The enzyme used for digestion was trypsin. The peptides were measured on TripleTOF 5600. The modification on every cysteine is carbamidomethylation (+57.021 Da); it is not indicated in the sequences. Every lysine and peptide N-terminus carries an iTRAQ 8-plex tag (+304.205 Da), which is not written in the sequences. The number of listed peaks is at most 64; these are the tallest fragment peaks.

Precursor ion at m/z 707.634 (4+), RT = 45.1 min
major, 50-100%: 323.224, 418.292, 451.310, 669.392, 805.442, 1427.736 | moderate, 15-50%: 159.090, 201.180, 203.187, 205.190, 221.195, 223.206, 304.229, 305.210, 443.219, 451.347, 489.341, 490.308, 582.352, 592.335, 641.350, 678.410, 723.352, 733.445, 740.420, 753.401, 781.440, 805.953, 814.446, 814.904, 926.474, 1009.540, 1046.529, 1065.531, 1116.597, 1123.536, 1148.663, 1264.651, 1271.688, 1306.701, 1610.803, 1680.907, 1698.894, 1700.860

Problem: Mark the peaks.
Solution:
mz,ion
1427.736,b10
451.310,y1
418.292,b1
805.442,b12-18(2+)
669.392,y3
582.352,y2
1698.894,b13
740.420,y4
305.210,intact tag
814.446,b12(2+)
592.335,b8(2+)
1610.803,b12-17
489.341,b2
1680.907,b13-18

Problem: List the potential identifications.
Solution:
#1 LAPRPQSEEDLSALFEASMK, probability 0.99

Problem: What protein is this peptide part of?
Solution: Hydroxyacid-oxoacid transhydrogenase, mitochondrial (ADHFE1, A0ABI7WFC6), residues 446 to 465.

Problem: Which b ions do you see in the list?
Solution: b1, b2, b8, b10, b12 and b13.

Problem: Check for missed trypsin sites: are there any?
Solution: None present.

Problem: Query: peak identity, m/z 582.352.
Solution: Assignment for m/z 582.352: y2, i.e. the last 2 residues (MK), charge 1+.